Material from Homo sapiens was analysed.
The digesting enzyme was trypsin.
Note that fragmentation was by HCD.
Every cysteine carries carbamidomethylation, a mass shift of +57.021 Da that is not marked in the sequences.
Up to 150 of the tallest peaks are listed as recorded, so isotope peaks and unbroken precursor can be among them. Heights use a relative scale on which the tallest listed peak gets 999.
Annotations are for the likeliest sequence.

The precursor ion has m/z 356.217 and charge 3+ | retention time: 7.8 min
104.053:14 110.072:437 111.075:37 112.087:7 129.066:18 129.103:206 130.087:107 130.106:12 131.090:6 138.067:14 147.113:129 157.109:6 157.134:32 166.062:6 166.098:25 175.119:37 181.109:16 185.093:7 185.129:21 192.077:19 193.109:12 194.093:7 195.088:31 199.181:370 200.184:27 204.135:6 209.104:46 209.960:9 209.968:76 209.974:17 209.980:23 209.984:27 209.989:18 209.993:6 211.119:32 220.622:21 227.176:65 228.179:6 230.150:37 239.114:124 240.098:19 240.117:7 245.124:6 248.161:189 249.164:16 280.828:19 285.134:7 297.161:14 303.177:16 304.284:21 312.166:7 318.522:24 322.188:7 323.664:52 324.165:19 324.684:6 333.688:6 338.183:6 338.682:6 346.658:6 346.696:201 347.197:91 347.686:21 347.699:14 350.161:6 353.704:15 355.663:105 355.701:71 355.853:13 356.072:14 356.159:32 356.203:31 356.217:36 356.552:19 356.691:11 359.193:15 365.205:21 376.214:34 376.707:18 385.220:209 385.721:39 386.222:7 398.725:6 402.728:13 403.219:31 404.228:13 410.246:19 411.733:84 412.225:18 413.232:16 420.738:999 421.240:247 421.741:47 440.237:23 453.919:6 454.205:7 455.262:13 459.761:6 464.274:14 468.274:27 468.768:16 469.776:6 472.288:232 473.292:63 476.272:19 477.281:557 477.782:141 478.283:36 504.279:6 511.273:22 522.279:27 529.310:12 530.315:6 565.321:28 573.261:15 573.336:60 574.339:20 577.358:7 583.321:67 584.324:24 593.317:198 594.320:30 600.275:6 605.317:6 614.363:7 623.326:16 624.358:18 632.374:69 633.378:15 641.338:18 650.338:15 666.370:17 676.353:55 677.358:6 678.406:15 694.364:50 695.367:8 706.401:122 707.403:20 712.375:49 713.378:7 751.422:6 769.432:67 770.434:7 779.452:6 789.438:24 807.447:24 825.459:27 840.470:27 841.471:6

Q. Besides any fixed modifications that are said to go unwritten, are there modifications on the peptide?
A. None to report.

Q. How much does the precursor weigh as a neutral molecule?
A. The neutral mass is 1065.629 Da, from (m/z − 1.00728) × 3.

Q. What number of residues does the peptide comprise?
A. 9 residues in total.

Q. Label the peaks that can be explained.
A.
m/z 110.072: imm(H)
m/z 111.075: imm(H)+i
m/z 112.087: imm(R-NH3)
m/z 129.103: y1-H2O
m/z 130.087: y1-NH3
m/z 130.106: y1-H2O+i
m/z 131.090: y1-NH3+i
m/z 147.113: y1
m/z 157.134: int LA-CO
m/z 181.109: int AH-CO
m/z 185.129: int LA
m/z 199.181: a2
m/z 200.184: a2+i
m/z 209.104: int AH
m/z 227.176: b2
m/z 228.179: b2+i
m/z 230.150: y2-H2O
m/z 248.161: y2
m/z 249.164: y2+i
m/z 280.828: y7³⁺
m/z 318.522: y8³⁺
m/z 322.188: int LAH
m/z 356.217: prec³⁺
m/z 356.552: prec³⁺+i
m/z 359.193: y3-H2O
m/z 365.205: int AHR
m/z 376.214: y6-H2O²⁺
m/z 376.707: y6-NH3²⁺
m/z 385.220: y6²⁺
m/z 385.721: y6²⁺+i
m/z 386.222: y6²⁺+2i
m/z 410.246: b7²⁺
m/z 411.733: y7-H2O²⁺
m/z 412.225: y7-NH3²⁺
m/z 420.738: y7²⁺
m/z 421.240: y7²⁺+i
m/z 421.741: y7²⁺+2i
m/z 464.274: int AHRV
m/z 468.274: y8-H2O²⁺
m/z 468.768: y8-NH3²⁺
m/z 476.272: y4
m/z 477.281: y8²⁺
m/z 477.782: y8²⁺+i
m/z 478.283: y8²⁺+2i
m/z 522.279: int HRVE
m/z 614.363: y5-H2O
m/z 632.374: y5
m/z 633.378: y5+i
m/z 751.422: y6-H2O
m/z 769.432: y6
m/z 770.434: y6+i
m/z 840.470: y7
m/z 841.471: y7+i

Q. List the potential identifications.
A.
  LLAHRVETK (99%)